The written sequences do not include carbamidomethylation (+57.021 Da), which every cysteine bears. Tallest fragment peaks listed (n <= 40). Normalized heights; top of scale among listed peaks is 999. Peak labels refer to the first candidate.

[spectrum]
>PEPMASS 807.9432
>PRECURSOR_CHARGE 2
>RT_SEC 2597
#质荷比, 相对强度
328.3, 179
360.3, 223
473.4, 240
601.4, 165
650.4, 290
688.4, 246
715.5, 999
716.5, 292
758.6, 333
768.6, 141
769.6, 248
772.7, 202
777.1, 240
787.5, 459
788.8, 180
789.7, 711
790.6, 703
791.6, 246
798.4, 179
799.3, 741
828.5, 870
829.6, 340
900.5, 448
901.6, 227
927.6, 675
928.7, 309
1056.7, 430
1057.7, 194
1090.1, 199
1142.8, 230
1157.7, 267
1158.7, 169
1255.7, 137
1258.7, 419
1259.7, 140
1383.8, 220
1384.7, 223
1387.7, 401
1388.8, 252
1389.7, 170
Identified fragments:
- y3, 360.3
- y4, 473.4
- y5, 601.4
- y6, 715.5
- y7, 828.5
- y8, 927.6
- y9, 1056.7
- y10, 1157.7
- y11, 1258.7
- y12, 1387.7
- y13++, 758.6
- b6, 688.4
- b7, 787.5
- b8, 900.5
- b10, 1142.8
- b11, 1255.7
- b12, 1383.8
- b7-H2O, 769.6
- precursor-H2O++, 799.3
- y6 13C, 716.5
- y7 13C, 829.6
- b8 13C, 901.6
- y8 13C, 928.7
- y9 13C, 1057.7
- y10 13C, 1158.7
- y11 13C, 1259.7
- b12 13C, 1384.7
- y12 13C, 1388.8
Proposed peptide: VKETTEVINQLQGR (99%)
Modified residues: none
Calculated mass: 1613.8737 Da
Bonds covered: 12 of 13
Protein: Nesprin-1 (Syne1, Q6ZWR6)
Protein's organism: Mus musculus
Neutral mass: 1613.872 Da
Residues whose order the peaks leave open: G13-R14

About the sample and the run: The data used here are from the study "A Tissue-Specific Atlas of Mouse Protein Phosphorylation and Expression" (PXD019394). In terms of species, the sample is from Mus musculus. Digestion: trypsin. The instrument was LTQ Orbitrap, and the fragmentation method was CID. Fragment masses are of low resolution, good to about 0.5 m/z.